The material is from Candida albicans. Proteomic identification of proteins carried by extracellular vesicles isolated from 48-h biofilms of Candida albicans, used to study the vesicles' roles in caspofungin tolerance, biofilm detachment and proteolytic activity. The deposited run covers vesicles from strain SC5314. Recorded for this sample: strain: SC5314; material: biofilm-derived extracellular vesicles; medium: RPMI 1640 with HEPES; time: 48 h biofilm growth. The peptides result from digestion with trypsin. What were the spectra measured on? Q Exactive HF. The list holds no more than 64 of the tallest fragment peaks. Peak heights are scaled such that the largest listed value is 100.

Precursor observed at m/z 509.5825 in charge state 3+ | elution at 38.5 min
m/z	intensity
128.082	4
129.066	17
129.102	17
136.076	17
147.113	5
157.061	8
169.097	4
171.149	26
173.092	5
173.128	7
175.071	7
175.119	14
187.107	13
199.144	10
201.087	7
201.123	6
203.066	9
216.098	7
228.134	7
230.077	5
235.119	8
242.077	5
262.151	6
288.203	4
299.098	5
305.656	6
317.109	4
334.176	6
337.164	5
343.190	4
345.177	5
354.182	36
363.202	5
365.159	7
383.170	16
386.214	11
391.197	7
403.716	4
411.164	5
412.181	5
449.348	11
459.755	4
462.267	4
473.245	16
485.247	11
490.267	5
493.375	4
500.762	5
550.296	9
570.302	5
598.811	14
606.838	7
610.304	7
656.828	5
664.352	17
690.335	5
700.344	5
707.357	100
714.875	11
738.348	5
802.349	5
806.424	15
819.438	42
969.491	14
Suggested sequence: GASDGGLYVPHSPNR, 0.99
Calculated mass: 1525.7274 Da
Mass error: -1.1 ppm
Share of listed intensity explained: 53%
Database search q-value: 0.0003
Source protein: Large ribosomal subunit protein uL18 (RPL5, Q5AGZ7)
Position in protein: 165-179
Species: Candida albicans
Measured neutral mass: 1525.726 Da
Identified fragments:
707.357,y_6
354.182,y_6(2+)
129.066,b_2
136.076,immonium Y
473.245,y_4
806.424,y_7
598.811,y_11(2+)
175.119,y_1
969.491,y_8
485.247,y_8(2+)
386.214,y_3
203.066,internal SD
235.119,internal PH
391.197,internal GGLY
228.134,internal GGL
175.071,internal SD-CO
216.098,b_3
610.304,y_5
305.656,y_5(2+)
334.176,internal GLY
345.177,y_6-H2O(2+)
690.335,y_6-NH3
570.302,y_10(2+)
230.077,internal DGG
317.109,internal SDGG
403.716,y_7(2+)